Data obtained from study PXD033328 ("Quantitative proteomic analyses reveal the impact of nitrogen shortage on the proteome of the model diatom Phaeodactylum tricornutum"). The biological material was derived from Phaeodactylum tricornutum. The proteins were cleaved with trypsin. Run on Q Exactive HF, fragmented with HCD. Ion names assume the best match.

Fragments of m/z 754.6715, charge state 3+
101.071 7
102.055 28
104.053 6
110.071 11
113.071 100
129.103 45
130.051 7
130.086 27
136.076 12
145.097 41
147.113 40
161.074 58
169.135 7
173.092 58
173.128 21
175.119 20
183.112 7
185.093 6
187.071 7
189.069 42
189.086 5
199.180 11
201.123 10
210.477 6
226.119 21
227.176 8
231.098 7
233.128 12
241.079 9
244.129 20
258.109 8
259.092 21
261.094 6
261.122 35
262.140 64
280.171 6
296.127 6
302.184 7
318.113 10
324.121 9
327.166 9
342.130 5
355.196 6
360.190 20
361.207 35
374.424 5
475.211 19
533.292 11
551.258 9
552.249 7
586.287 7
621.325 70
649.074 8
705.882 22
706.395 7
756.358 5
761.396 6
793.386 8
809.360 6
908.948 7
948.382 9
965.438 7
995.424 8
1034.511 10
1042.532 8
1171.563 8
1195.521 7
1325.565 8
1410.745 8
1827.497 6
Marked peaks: 147.113 = y1 +K; 262.140 = y2 +D; 361.207 = y3 +V; 621.325 = y5 +PY; 1034.511 = y10; 1171.563 = y11 +H; 586.287 = y11²⁺; 793.386 = y16²⁺; 189.069 = b2 +GM; 318.113 = b3 +E; 129.103 = y1-H2O; 130.086 = y1-NH3; 244.129 = y2-H2O; 756.358 = y15-NH3²⁺; 161.074 = a2; 258.109 = GEA internal; 360.190 = VPY internal; 102.055 = immonium E; 104.053 = immonium M; 110.071 = immonium H; 136.076 = immonium Y
Call: GMEETEGTNAAHGEAGVPYVDK, probability 90%
Formula: C94H144N26O37S | Calculated mass: 2260.9906 Da | Share of listed intensity explained: 45% | Backbone bonds with an ion: 9 of 21 | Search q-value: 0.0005 | Neutral mass: 2260.993 Da